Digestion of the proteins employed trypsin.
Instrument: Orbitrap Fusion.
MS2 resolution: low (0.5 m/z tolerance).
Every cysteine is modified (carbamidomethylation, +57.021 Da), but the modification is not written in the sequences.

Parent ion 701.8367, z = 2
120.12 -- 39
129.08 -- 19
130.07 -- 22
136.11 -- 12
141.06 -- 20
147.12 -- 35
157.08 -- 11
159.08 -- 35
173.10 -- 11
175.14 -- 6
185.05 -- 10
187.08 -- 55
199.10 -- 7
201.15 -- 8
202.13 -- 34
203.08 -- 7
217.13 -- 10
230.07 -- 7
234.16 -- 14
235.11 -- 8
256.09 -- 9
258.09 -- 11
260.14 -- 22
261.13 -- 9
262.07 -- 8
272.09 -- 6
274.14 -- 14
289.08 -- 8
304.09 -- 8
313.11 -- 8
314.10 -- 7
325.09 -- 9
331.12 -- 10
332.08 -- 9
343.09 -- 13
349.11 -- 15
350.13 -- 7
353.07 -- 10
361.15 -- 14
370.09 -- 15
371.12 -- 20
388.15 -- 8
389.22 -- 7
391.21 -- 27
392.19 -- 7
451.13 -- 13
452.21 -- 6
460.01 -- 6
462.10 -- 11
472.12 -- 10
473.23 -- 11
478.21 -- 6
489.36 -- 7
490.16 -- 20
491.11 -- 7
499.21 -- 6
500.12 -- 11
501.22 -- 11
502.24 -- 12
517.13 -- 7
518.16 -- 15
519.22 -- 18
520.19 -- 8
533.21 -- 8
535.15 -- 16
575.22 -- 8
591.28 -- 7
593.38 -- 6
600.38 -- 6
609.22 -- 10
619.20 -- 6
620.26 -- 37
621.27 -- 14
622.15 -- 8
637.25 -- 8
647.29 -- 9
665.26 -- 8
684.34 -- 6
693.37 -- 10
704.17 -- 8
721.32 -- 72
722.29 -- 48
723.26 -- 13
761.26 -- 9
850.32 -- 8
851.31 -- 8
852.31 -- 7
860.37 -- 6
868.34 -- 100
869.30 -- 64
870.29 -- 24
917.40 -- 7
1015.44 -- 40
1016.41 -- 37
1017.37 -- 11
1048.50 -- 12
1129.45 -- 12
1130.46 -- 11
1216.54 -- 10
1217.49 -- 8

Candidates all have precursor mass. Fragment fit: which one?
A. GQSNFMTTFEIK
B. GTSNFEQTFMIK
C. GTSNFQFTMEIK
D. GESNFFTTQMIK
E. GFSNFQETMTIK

Answer: D, GESNFFTTQMIK. How many b and y ions does each candidate match? 11 for A, 4 for B, 6 for C, 16 for D and 7 for E.

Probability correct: 99%
Identified fragments: 868.34: y7 | 721.32: y6 | 869.30: y7 M+1 | 187.08: b2 | 1015.44: y8 | 120.12: F immonium | 620.26: y5 | 147.12: y1 | 159.08: a2 | 391.21: y3 | 130.07: y1-NH3 | 260.14: y2 | 371.12: b4-NH3 | 129.08: y1-H2O | 519.22: y4 | 535.15: b5 | 370.09: b4-H2O | 518.16: b5-NH3 | 621.27: y5 M+1 | 274.14: b3 | 361.15: y6^2 | 1129.45: y9 | 502.24: y4-NH3 | 501.22: y4-H2O | 1216.54: y10 | 256.09: b3-H2O | 388.15: b4 | 1217.49: y10 M+1 | 520.19: y4 M+1 | 850.32: y7-H2O | 392.19: y3 M+1 | 517.13: b5-H2O | 499.21: y8-H2O^2